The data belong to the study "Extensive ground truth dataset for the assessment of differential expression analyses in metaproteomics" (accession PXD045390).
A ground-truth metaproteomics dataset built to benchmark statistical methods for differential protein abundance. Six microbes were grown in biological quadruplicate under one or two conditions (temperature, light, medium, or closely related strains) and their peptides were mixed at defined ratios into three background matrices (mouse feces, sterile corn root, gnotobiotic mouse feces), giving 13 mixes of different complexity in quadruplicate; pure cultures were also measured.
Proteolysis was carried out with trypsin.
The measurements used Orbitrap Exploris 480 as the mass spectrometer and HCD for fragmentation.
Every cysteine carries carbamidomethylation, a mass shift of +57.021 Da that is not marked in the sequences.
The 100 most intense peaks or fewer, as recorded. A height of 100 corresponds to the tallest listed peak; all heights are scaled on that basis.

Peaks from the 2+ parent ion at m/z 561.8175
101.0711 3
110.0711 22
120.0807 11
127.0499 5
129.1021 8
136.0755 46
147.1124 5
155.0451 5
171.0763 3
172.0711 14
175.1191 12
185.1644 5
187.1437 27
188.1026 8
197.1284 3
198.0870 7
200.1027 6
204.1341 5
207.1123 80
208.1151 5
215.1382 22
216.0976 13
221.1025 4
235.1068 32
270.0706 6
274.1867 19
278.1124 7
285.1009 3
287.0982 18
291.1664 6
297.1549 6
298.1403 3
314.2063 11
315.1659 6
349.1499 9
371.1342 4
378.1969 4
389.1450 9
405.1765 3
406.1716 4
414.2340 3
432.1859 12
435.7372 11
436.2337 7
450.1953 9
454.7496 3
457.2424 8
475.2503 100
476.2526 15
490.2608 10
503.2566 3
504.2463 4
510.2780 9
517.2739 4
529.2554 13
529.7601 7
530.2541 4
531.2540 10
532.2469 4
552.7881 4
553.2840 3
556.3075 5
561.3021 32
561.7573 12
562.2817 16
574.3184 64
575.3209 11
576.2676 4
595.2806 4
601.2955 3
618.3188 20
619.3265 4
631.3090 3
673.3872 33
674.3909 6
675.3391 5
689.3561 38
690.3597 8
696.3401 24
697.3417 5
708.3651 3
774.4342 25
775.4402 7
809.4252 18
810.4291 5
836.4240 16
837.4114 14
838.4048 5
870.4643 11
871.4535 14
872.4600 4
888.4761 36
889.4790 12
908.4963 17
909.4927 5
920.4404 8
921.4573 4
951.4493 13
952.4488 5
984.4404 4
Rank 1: TIVIGEPTHR, 99%
PTMs: none; Calculated mass: 1121.6193 Da; Precursor mass error: +1.0 ppm; Intensity explained: 15%; Bonds covered: 5 of 9; Stretches of unproven order: T1-I2, G5-E6, P7-H9
Assigned peaks: {"110.0711": "imm H", "175.1191": "y1", "187.1437": "a2", "197.1284": "b2-H2O", "215.1382": "b2", "314.2063": "b3", "454.7496": "y8++", "510.2780": "y4", "696.3401": "y6", "697.3417": "y6 isotope", "809.4252": "y7", "810.4291": "y7 isotope", "908.4963": "y8", "909.4927": "y8 isotope"}
Further peaks fit a co-eluting peptide: AYNTVVPSSGK/2 at m/z 561.79, with y1 147.1124, y2 204.1341, b2 235.1068, y3 291.1664, b3 349.1499, y4 378.1969, b4 450.1953, y5 475.2503, y6 574.3184, y7 673.3872, y8 774.4342, y9 888.4761